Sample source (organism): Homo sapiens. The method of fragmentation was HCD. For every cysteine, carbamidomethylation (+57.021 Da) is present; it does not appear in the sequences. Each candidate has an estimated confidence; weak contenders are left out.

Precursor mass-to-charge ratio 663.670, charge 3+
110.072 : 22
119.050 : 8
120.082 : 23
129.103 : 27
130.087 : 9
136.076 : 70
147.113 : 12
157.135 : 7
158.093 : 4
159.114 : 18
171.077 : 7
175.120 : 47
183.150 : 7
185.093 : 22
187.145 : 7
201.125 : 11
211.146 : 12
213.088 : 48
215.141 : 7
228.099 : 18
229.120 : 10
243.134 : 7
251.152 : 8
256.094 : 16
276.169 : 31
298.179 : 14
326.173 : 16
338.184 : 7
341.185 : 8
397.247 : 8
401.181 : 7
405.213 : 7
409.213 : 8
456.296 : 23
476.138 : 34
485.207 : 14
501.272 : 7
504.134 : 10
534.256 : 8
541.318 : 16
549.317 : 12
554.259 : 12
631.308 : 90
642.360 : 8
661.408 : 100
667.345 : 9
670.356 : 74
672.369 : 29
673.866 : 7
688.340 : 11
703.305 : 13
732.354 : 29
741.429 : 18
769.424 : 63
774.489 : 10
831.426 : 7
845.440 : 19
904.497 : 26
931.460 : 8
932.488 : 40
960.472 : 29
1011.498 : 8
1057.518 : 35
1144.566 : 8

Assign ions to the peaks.
136.076 is imm. Y; 158.093 is y1-NH3; 175.120 is y1; 185.093 is internal-PD-CO; 187.145 is internal-LT-CO; 201.125 is internal-EV-CO; 213.088 is internal-PD; 215.141 is internal-LT; 229.120 is internal-EV; 243.134 is internal-LE; 276.169 is y2; 326.173 is internal-PDL; 405.213 is y3; 534.256 is y4; 541.318 is b5; 631.308 is y5; 642.360 is a6; 670.356 is b6; 732.354 is y6; 741.429 is a7; 769.424 is b7; 845.440 is y7; 904.497 is a8; 932.488 is b8; 960.472 is y8; 1057.518 is y9; 1144.566 is b10

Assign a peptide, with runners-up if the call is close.
RAALEEVYPDLTPEETR (confident, 99%)

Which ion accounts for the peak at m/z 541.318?
The ion at m/z 541.318 is b5, corresponding to the first 5 residues (RAALE), charge 1+.

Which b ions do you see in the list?
b5, b6, b7, b8 and b10.